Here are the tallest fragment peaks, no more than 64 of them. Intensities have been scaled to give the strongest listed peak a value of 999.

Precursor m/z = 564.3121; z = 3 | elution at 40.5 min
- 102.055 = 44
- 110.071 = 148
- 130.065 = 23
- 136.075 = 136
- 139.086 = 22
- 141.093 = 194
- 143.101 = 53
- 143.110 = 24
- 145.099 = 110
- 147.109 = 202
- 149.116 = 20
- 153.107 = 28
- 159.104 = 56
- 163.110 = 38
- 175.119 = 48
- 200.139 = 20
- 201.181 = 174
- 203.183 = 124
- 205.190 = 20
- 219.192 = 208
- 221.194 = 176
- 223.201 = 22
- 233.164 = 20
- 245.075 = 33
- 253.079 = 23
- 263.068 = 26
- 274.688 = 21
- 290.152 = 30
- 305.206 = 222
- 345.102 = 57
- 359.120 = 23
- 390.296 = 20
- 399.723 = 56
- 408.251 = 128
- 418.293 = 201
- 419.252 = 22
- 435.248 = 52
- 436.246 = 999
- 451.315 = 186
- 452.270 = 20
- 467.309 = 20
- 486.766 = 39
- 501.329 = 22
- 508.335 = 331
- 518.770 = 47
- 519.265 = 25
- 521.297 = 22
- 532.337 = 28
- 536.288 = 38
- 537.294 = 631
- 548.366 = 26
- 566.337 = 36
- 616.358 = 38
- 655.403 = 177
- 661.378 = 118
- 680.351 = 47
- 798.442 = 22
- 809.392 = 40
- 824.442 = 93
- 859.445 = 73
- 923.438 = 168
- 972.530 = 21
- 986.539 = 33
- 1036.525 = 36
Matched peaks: 102.055 (imm. E) | 390.296 (a1) | 418.293 (b1) | 451.315 (y1) | 501.329 (b2-CH4SO) | 508.335 (y2) | 616.358 (b3-CH4SO) | 655.403 (y3) | 680.351 (b3) | 809.392 (b4) | 923.438 (b5) | 1036.525 (b6)
Shortlist: {"[+304.2054]-IM[+15.9949]DENLFGK[+304.2054]": 0.99}
Modified residues: an iTRAQ 8-plex tag on the N-terminus, oxidation on M2 and an iTRAQ 8-plex tag on K9
Formula: C61[13C]14H123N17[15N]2O22S
Calculated mass: 1689.9221 Da
Precursor mass error: -4.5 ppm
Protein: Putative hemocytin (C7M84_019118, A0A3R7P7D5)
Precursor neutral mass: 1689.914 Da
Residues the ladder does not order: M2-D3

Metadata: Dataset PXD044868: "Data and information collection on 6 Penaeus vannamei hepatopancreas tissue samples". Sample origin: Penaeus vannamei. Experimental condition: material: hepatopancreas; treatment: white spot syndrome virus infection; time: 12 h post infection. The digestion used trypsin. What were the spectra measured on? Q Exactive HF.